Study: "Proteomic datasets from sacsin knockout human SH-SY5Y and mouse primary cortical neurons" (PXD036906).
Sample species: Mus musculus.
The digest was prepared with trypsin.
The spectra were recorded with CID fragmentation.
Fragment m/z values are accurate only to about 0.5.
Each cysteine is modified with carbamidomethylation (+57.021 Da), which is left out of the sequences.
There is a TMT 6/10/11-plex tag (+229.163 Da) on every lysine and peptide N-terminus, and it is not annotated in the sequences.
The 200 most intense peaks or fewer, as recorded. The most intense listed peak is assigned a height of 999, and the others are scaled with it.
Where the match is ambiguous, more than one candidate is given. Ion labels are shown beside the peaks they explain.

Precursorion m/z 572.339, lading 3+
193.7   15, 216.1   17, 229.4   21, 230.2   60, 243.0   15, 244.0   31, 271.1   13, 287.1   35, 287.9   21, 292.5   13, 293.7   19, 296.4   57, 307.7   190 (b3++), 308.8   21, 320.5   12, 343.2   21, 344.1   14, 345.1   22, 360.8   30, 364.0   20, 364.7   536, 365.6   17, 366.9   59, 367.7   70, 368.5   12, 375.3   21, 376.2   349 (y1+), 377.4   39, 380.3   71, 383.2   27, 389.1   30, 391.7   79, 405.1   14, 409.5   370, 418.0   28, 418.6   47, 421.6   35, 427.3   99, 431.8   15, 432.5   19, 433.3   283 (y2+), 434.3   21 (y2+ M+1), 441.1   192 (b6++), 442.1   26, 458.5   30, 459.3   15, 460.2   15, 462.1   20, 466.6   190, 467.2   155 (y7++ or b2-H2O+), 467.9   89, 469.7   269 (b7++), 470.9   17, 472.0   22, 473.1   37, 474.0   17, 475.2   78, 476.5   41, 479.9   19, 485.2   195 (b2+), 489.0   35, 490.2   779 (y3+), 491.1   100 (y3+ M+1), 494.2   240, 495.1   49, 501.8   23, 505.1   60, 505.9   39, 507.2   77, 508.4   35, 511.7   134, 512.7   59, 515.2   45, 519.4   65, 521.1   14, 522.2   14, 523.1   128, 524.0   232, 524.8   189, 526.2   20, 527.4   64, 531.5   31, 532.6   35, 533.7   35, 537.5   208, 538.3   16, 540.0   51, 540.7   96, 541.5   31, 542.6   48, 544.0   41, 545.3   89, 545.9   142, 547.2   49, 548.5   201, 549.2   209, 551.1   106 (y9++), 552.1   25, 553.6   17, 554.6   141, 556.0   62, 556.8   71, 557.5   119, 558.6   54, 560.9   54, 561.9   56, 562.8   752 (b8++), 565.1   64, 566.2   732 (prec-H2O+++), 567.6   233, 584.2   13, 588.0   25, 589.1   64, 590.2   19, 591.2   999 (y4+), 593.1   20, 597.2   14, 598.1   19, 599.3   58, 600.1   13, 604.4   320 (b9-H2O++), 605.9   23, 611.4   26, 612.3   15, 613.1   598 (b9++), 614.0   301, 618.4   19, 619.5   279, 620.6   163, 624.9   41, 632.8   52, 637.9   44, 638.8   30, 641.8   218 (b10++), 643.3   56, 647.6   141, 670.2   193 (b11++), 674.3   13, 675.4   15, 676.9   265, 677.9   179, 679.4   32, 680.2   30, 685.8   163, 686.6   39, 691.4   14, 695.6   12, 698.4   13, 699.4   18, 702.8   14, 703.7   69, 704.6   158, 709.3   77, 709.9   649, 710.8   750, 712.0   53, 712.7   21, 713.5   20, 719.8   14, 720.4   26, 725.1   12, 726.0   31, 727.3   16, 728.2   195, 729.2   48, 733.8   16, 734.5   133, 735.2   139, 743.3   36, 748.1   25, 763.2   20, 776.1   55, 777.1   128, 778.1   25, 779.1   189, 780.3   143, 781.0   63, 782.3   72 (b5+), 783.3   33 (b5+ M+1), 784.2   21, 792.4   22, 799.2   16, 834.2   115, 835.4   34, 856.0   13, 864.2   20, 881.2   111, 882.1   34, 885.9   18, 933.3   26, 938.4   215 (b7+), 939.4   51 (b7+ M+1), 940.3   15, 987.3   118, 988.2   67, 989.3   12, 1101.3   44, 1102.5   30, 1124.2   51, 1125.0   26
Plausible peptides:
#1 RVEPAVGWTGGK [0.99]
Mods: only the fixed ones
Share of listed intensity explained: 35%
Cleavages seen: 9 of 11
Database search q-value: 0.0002